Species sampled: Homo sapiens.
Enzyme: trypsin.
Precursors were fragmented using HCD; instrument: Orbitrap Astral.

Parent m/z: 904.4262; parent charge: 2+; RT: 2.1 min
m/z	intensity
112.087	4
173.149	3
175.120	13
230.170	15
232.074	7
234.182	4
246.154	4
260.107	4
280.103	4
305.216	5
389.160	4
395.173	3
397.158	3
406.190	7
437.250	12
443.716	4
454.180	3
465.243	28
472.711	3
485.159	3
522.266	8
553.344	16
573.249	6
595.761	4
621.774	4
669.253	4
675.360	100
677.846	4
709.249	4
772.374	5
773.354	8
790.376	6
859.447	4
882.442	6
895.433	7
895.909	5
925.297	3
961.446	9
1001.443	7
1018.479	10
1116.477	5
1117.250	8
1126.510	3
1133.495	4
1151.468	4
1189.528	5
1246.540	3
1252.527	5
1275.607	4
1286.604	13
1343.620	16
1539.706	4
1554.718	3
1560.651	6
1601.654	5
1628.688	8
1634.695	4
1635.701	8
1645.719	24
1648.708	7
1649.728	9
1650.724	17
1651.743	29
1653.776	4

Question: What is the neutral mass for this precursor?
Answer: 1806.838 Da [(m/z − 1.00728) × 2].

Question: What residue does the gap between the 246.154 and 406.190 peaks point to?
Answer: The peaks are 160.036 apart, matching cysteine (C) with carbamidomethylation with residue mass 160.031.

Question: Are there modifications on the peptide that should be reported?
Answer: Yes, a TMTpro tag on the N-terminus, carbamidomethylation on C1 and carbamidomethylation on C13.

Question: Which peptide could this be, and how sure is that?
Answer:
1. [TMTpro]-C[Carbamidomethyl]GPGNNGGDGLVC[Carbamidomethyl]AR, probability 99%

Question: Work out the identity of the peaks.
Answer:
675.36  y6
465.24  b1
1343.62  y14
1286.60  y13
175.12  y1
437.25  a1
1018.48  b8
961.45  b7
522.27  b2
773.35  b5-NH3
1001.44  b8-NH3
232.07  int(C[Carbamidomethyl]A)
895.43  parent-H2O^2
406.19  y3
790.38  b5
895.91  parent-NH3^2
305.22  intact tag
1116.48  b9-NH3
1189.53  y12
772.37  b5-H2O
1133.50  b9
260.11  int(VC[Carbamidomethyl])
389.16  y3-NH3
246.15  y2
112.09  R-NH3 immonium
443.72  y9-H2O^2

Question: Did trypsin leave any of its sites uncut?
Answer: Count: 0.

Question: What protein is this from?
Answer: NAD(P)H-hydrate epimerase (NAXE, Q8NCW5), residues 115 to 129.

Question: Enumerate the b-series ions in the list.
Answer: b1, b2, b5, b7, b8 and b9.